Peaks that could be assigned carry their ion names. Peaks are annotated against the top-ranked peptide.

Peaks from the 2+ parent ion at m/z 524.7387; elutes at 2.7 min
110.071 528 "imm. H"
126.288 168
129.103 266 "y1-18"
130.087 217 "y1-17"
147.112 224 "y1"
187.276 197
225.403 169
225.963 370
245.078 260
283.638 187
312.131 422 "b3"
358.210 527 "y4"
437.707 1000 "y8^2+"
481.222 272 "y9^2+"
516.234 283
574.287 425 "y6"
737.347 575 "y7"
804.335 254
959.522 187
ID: SSHYSEGPGK - 99%
PTMs: none | Molecular formula: C44H65N13O17 | Calculated mass: 1047.4621 Da | Precursor error: +0.7 ppm | Matched intensity: 68% | Bonds covered: 6 of 9 | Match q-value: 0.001 | Protein match: Cytochrome c oxidase subunit 7C, mitochondrial (COX7C, A0A2U9BTR3) | Protein positions: 16-25 | Organism: Scophthalmus maximus | Order taken from the database: S5-E6, G7-G9

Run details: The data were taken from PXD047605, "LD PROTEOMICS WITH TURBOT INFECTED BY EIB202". Sample origin: Scophthalmus maximus. Sample details: material: liver lipid droplets; time: 48 hours post-injection; treatment: PBS injection (control). Proteolysis was carried out with trypsin. MS instrument: Q Exactive HF | fragmentation: HCD.